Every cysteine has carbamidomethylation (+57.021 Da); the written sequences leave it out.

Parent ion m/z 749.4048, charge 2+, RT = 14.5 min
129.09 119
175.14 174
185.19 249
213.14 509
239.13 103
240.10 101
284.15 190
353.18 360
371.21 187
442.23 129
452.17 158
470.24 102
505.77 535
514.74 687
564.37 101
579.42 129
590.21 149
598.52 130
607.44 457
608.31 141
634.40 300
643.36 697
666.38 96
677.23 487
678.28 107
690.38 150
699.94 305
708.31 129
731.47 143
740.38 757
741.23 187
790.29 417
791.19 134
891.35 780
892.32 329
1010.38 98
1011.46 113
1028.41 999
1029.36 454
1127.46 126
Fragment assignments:
y1 175.14
a2 185.19
b2 213.14
b3 284.15
b4-H2O 353.18
b4 371.21
a5 442.23
b5-H2O 452.17
b5 470.24
y9^2 514.74
y10^2 564.37
y5 590.21
b6 607.44
b6 iso1 608.31
y12^2 643.36
y6 677.23
y6 iso1 678.28
b7-H2O 690.38
y13^2 699.94
b7 708.31
precursor-H2O^2 740.38
y7 790.29
y7 iso1 791.19
y8 891.35
y8 iso1 892.32
y9-H2O 1010.38
y9-NH3 1011.46
y9 1028.41
y9 iso1 1029.36
y10 1127.46
Candidate sequences:
* VLASVHTISNATER 0.99
Mods: none; Molecular formula: C63H108N20O22; Share of listed intensity explained: 84%; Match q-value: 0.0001; Protein match: ATP-dependent DNA helicase II subunit 2 (ku80, L0CQ20); Location: 570-583; Measured neutral mass: 1496.795 Da

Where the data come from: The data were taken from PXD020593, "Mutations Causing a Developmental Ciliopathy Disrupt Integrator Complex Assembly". Organisms in this study: Drosophila melanogaster and Homo sapiens. Conditions of this sample: strain: S2. Protease: trypsin. Data were collected on Orbitrap Fusion. Expect fragment mass errors of up to 0.5 m/z.